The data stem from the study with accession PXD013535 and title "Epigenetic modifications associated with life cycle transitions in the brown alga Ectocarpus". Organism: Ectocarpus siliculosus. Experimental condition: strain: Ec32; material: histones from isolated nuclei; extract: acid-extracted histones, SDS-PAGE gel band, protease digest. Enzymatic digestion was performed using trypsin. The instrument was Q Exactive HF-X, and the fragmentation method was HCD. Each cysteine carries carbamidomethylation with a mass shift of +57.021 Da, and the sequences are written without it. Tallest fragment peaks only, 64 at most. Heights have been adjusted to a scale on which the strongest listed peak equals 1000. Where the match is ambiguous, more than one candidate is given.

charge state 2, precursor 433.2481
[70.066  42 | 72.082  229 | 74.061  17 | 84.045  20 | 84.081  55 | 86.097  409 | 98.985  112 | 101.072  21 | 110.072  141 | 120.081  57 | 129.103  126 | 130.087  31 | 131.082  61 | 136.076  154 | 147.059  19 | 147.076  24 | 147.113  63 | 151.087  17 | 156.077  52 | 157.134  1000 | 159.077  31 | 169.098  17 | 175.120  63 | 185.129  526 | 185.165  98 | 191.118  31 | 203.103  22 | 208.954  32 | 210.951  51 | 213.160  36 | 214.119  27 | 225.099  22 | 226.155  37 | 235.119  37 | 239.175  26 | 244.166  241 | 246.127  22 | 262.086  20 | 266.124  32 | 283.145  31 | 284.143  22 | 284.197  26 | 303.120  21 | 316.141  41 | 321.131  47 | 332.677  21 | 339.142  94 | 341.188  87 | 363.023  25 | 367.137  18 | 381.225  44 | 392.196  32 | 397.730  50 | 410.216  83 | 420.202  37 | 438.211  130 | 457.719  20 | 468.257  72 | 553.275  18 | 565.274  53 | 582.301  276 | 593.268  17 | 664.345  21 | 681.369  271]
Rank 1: ALVNSHPK
Confidence: 0.99
Modifications: none; Formula: C38H64N12O11; Monoisotopic mass: 864.4818 Da; Precursor mass error: -0.1 ppm; Backbone bonds with an ion: 7 of 7; Observed mass: 864.482 Da
What each peak is: 147.11 = y1, 244.17 = y2, 381.23 = y3, 468.26 = y4, 582.30 = y5, 681.37 = y6, 341.19 = y6(2+), 397.73 = y7(2+), 185.13 = b2, 284.20 = b3, 129.10 = y1-H2O, 130.09 = y1-NH3, 226.16 = y2-H2O, 565.27 = y5-NH3, 664.35 = y6-NH3, 332.68 = y6-NH3(2+), 157.13 = a2, 185.17 = LV-CO internal, 213.16 = LV internal, 214.12 = VN internal, 225.10 = SH internal, 235.12 = HP internal, 321.13 = NSH-H2O internal, 339.14 = NSH internal, 438.21 = VNSH internal, 70.07 = immonium P, 72.08 = immonium V, 84.08 = immonium K-NH3, 86.10 = immonium L/I, 110.07 = immonium H